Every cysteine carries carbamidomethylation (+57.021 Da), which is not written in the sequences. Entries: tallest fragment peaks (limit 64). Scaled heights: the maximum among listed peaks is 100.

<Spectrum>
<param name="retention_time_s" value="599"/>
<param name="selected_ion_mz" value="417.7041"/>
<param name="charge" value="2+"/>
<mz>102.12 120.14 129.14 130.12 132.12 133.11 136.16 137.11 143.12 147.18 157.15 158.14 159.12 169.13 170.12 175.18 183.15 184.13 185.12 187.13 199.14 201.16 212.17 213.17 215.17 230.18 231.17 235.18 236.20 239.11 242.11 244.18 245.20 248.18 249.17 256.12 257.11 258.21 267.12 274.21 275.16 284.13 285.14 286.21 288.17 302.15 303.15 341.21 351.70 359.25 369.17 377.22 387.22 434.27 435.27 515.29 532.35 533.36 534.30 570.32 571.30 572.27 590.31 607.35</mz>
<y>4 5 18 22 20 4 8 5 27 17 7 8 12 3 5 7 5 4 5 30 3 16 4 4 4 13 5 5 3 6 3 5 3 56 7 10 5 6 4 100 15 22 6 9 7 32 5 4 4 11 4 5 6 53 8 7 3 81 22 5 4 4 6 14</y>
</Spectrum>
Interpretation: DWVGETK
Estimated probability: 99%
Alternatives: none found
PTMs: none
Formula: C37H55N9O13
Precursor error: +2.1 ppm
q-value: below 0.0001
Annotation: 129.14 y1-H2O, 130.12 y1-NH3, 147.18 y1, 159.12 imm. W, 230.18 y2-H2O, 248.18 y2, 274.21 a2, 284.13 b2-H2O, 302.15 b2, 359.25 y3-H2O, 377.22 y3, 434.27 y4, 435.27 y4 M+1, 515.29 y5-H2O, 533.36 y5, 534.30 y5 M+1

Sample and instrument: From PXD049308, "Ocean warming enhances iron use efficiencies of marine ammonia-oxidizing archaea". Species: Nitrosopumilus maritimus SCM1. Protease for the digest: trypsin. Instrument for these spectra: Orbitrap Fusion. MS2 resolution: low (0.5 m/z tolerance).